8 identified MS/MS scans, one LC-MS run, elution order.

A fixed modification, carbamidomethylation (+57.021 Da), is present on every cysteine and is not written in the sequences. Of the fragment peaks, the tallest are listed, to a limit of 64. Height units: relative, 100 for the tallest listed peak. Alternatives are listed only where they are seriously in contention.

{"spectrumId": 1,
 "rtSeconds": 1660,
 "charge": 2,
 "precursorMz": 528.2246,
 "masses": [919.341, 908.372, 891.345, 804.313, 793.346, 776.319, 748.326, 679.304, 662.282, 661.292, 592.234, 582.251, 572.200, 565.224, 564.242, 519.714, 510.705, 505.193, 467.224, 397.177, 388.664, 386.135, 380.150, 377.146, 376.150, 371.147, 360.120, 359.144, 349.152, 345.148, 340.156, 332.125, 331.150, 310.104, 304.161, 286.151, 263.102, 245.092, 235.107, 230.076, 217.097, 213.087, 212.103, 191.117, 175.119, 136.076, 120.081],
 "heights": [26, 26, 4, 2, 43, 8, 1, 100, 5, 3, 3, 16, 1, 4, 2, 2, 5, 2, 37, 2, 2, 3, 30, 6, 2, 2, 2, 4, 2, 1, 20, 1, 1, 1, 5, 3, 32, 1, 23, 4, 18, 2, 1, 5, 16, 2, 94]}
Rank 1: FDNPDYER (very high, 99%)
Error: -0.9 ppm
Intensity explained: 82%
Organism: Homo sapiens
Residues whose order the peaks leave open: none
Peak annotations: 120.081 = imm. F, 136.076 = imm. Y, 175.119 = y(1), 212.103 = internal NP, 213.087 = internal PD, 230.076 = internal DN, 235.107 = a(2), 245.092 = b(2)-H2O, 263.102 = b(2), 286.151 = y(2)-H2O, 304.161 = y(2), 331.150 = y(5)-H2O++, 340.156 = y(5)++, 349.152 = a(3), 360.120 = b(3)-NH3, 376.150 = internal PDY, 377.146 = b(3), 388.664 = y(6)-NH3++, 397.177 = y(6)++, 467.224 = y(3), 505.193 = internal PDYE, 519.714 = precursor-NH3++, 564.242 = y(4)-H2O, 565.224 = y(4)-NH3, 572.200 = b(5)-NH3, 582.251 = y(4), 661.292 = y(5)-H2O, 662.282 = y(5)-NH3, 679.304 = y(5), 776.319 = y(6)-NH3, 793.346 = y(6), 891.345 = y(7)-NH3, 908.372 = y(7)

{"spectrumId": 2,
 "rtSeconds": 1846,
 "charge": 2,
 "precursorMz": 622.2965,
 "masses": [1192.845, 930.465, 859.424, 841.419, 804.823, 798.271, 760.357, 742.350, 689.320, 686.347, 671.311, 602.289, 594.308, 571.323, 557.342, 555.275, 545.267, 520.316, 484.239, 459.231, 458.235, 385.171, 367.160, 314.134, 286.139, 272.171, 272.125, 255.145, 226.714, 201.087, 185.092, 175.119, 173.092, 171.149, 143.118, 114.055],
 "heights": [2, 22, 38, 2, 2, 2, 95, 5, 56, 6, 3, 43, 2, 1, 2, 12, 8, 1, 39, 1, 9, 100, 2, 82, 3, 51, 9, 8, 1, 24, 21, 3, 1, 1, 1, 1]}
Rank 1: (ac)-AAEAVASGSGEPR (very high, 99%)
Error: -4.5 ppm
Intensity explained: 97%
Organism: Homo sapiens
Residues whose order the peaks leave open: G10-E11
Peak annotations: 114.055 = b(1), 173.092 = internal AE-CO, 175.119 = y(1), 185.092 = b(2), 201.087 = internal AE, 255.145 = y(2)-NH3, 272.125 = internal AEA, 272.171 = y(2), 286.139 = a(3), 314.134 = b(3), 367.160 = b(4)-H2O, 385.171 = b(4), 458.235 = y(4), 484.239 = b(5), 545.267 = y(5), 555.275 = b(6), 602.289 = y(6), 671.311 = y(7)-H2O, 689.320 = y(7), 742.350 = y(8)-H2O, 760.357 = y(8), 841.419 = y(9)-H2O, 859.424 = y(9), 930.465 = y(10)

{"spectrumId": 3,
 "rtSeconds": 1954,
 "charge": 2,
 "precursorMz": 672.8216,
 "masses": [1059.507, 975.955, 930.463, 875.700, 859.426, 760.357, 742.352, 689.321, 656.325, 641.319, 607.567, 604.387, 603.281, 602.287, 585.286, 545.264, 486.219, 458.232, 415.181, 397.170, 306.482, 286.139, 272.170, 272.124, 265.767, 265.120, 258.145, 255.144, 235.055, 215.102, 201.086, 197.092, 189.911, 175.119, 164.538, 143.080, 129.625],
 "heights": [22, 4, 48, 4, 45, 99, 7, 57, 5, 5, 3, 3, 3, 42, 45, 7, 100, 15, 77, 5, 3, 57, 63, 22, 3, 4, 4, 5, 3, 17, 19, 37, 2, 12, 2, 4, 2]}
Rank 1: (ac)-TAAEAVASGSGEPR (very high, 99%)
Error: -2.3 ppm
Intensity explained: 95%
Organism: Homo sapiens
Residues whose order the peaks leave open: T1-A2, G11-E12
Peak annotations: 143.080 = internal AA, 175.119 = y(1), 197.092 = b(2)-H2O, 201.086 = internal AE, 215.102 = b(2), 255.144 = y(2)-NH3, 258.145 = a(3), 272.124 = internal AAE, 272.170 = y(2), 286.139 = b(3), 397.170 = b(4)-H2O, 415.181 = b(4), 458.232 = y(4), 486.219 = b(5), 545.264 = y(5), 585.286 = b(6), 602.287 = y(6), 656.325 = b(7), 689.321 = y(7), 742.352 = y(8)-H2O, 760.357 = y(8), 859.426 = y(9), 930.463 = y(10), 1059.507 = y(11)

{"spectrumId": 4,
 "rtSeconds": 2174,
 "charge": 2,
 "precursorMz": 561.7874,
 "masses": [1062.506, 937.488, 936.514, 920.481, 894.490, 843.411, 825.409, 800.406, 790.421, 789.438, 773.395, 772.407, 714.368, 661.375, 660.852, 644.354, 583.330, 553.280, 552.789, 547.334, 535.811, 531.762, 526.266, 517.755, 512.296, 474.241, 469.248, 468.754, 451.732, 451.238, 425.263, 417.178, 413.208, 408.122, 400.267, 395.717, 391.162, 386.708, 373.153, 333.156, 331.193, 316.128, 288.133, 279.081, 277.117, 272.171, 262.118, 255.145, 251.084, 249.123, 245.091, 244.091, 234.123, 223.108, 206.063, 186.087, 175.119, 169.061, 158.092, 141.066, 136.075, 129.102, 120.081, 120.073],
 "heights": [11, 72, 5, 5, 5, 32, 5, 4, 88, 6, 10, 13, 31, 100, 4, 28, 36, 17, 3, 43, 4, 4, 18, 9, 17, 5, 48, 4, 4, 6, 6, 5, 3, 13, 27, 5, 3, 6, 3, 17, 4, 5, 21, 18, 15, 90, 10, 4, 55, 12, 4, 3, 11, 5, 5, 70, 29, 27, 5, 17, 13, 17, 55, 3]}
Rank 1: ANFQ(deam)NFKPR (very high, 99%)
Error: -1.4 ppm
Intensity explained: 67%
Organism: Homo sapiens
Residues whose order the peaks leave open: none
Peak annotations: 120.081 = imm. F, 158.092 = a(2), 169.061 = b(2)-NH3, 175.119 = y(1), 186.087 = b(2), 234.123 = internal NF-CO, 244.091 = internal Q(deam)N, 249.123 = internal FQ(deam)-CO, 255.145 = y(2)-NH3, 262.118 = internal NF, 272.171 = y(2), 277.117 = internal FQ(deam), 316.128 = b(3)-NH3, 331.193 = y(5)++, 333.156 = b(3), 391.162 = internal NFQ(deam), 395.717 = y(6)++, 400.267 = y(3), 469.248 = y(7)++, 517.755 = y(8)-NH3++, 526.266 = y(8)++, 547.334 = y(4), 553.280 = precursor-NH3++, 644.354 = y(5)-NH3, 661.375 = y(5), 773.395 = y(6)-NH3, 790.421 = y(6), 937.488 = y(7)

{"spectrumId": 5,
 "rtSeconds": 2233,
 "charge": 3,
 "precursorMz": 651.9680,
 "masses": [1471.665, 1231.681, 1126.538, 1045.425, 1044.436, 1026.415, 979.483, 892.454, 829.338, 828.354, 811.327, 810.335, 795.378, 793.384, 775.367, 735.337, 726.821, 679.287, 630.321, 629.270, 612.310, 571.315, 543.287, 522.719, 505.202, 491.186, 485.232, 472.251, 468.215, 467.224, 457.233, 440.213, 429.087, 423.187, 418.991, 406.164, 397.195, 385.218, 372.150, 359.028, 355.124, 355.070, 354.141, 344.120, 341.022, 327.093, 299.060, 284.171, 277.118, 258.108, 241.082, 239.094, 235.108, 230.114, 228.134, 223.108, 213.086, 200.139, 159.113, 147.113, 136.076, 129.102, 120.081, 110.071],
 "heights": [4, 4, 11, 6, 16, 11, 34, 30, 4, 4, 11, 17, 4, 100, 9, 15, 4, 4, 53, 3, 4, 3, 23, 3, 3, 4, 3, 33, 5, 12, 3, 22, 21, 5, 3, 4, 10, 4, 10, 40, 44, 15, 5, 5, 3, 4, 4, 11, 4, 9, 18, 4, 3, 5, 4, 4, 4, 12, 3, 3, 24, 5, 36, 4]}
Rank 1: QENIGNGDFSVYSASTHK (very high, 99%)
Error: -2.2 ppm
Intensity explained: 76%
Organism: Homo sapiens
Residues whose order the peaks leave open: Q1-E2, G5-D8
Peak annotations: 110.071 = imm. H, 120.081 = imm. F, 129.102 = y(1)-H2O, 136.076 = imm. Y, 147.113 = y(1), 200.139 = internal NI-CO, 228.134 = internal NI, 230.114 = a(2), 235.108 = internal FS, 241.082 = b(2)-NH3, 258.108 = b(2), 284.171 = y(2), 344.120 = internal GNGD, 354.141 = b(3)-H2O, 355.124 = b(3)-NH3, 372.150 = b(3), 385.218 = y(3), 397.195 = y(7)++, 467.224 = b(4)-H2O, 468.215 = b(4)-NH3, 472.251 = y(4), 485.232 = b(4), 543.287 = y(5), 612.310 = y(6)-H2O, 630.321 = y(6), 726.821 = y(14)-NH3++, 735.337 = y(14)++, 775.367 = y(7)-H2O, 793.384 = y(7), 810.335 = b(8)-H2O, 811.327 = b(8)-NH3, 828.354 = b(8), 892.454 = y(8), 979.483 = y(9), 1044.436 = b(10)-H2O, 1045.425 = b(10)-NH3, 1126.538 = y(10)

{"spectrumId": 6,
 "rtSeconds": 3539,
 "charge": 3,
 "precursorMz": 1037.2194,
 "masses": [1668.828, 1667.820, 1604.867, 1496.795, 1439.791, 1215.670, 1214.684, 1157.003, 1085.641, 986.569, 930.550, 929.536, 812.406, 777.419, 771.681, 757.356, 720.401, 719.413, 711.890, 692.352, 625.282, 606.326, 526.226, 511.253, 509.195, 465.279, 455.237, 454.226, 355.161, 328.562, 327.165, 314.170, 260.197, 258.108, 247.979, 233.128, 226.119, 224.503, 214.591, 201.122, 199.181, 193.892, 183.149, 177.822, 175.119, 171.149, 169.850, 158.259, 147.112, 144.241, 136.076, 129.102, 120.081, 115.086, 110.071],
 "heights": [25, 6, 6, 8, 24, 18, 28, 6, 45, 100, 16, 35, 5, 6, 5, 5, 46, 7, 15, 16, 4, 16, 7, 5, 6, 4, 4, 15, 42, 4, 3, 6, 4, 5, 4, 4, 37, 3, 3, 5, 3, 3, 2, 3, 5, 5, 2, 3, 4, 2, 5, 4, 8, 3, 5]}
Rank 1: IMRNIEKMLGEALGNPQEVGPLLNTMIK (high, 90%)
Error: -4.3 ppm
Intensity explained: 69%
Organism: Homo sapiens
Residues whose order the peaks leave open: I1-R3, N4-G14, P16-Q17, P21-L22, N24-M26
Peak annotations: 129.102 = y(1)-H2O, 147.112 = y(1), 201.122 = b(3)++, 226.119 = internal PQ, 258.108 = internal QE, 260.197 = y(2), 314.170 = internal EAL, 355.161 = internal PQE, 454.226 = internal PQEV, 465.279 = y(8)++, 511.253 = internal PQEVG, 606.326 = y(5), 711.890 = y(13)-NH3++, 719.413 = y(6), 720.401 = y(13)++, 777.419 = y(14)++, 929.536 = y(8), 986.569 = y(9), 1085.641 = y(10), 1214.684 = y(11), 1439.791 = y(13)

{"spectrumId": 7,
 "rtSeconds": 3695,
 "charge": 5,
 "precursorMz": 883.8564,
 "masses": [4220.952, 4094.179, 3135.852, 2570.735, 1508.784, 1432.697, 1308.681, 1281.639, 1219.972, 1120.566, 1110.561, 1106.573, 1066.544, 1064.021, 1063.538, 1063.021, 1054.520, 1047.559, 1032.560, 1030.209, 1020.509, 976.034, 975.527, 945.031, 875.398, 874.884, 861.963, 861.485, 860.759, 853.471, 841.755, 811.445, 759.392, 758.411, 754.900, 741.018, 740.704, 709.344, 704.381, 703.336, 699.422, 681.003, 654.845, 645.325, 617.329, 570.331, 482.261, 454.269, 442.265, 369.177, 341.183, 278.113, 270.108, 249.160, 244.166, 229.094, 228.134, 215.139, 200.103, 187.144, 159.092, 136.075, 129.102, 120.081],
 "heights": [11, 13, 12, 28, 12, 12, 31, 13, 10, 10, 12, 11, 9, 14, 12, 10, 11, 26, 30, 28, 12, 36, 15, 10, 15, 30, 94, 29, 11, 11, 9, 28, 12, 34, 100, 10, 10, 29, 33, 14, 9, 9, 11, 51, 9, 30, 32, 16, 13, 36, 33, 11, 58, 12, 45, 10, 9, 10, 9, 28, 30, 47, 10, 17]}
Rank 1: PGDVLYIPMYWWHHIESLLNGGITITVNFWYKGAPTPK picked at isotope +1 (high, 90%)
Intensity explained: 71%
Organism: Homo sapiens
Residues whose order the peaks leave open: P1-D3, P8-S17, G21-I23, N28-F29, Y31-K32, G33-A34, P35-T36, P37-K38
Peak annotations: 120.081 = imm. F, 129.102 = y(1)-H2O, 136.075 = imm. Y, 159.092 = imm. W, 187.144 = internal IT-CO, 215.139 = internal IT, 228.134 = internal LN, 229.094 = internal NGG, 244.166 = y(2), 270.108 = b(3), 341.183 = a(4), 369.177 = b(4), 442.265 = y(4), 454.269 = a(5), 482.261 = b(5), 570.331 = y(6), 617.329 = a(6), 645.325 = b(6), 654.845 = y(11)++, 704.381 = y(12)++, 754.900 = y(13)++, 758.411 = b(7), 811.445 = y(14)++, 861.485 = y(8), 861.963 = y(15)++, 975.527 = y(18)++, 976.034 = y(18)++ M+1, 1032.560 = y(19)++, 1047.559 = y(9), 1063.021 = b(17)++, 1110.561 = b(18)-H2O++, 1281.639 = b(22)-NH3++, 1308.681 = y(11), 1508.784 = y(13)

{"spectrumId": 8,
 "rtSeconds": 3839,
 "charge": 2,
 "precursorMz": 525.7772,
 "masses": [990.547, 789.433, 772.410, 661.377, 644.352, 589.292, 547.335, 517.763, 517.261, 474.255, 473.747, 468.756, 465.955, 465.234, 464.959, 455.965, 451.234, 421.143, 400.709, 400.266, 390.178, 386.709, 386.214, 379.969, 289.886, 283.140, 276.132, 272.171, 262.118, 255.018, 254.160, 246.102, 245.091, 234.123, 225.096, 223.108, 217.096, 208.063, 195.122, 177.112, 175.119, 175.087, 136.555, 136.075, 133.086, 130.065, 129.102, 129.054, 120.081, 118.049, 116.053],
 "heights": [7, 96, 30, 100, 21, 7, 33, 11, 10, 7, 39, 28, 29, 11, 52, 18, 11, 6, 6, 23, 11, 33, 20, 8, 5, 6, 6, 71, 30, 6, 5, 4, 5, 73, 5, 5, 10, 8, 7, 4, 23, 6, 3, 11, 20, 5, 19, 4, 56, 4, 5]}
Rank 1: NFQNFKPR (very high, 99%)
Error: -0.8 ppm
Intensity explained: 65%
Organism: Homo sapiens
Residues whose order the peaks leave open: none
Peak annotations: 120.081 = imm. F, 175.119 = y(1), 234.123 = a(2), 245.091 = b(2)-NH3, 254.160 = y(2)-H2O, 262.118 = b(2), 272.171 = y(2), 276.132 = internal FQ, 386.709 = y(6)-NH3++, 390.178 = b(3), 400.266 = y(3), 468.756 = y(7)++, 517.261 = precursor-NH3++, 517.763 = precursor-NH3++ M+1, 547.335 = y(4), 644.352 = y(5)-NH3, 661.377 = y(5), 772.410 = y(6)-NH3, 789.433 = y(6)

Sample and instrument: The sample originates from Homo sapiens. Tandem mass spectra were obtained by HCD.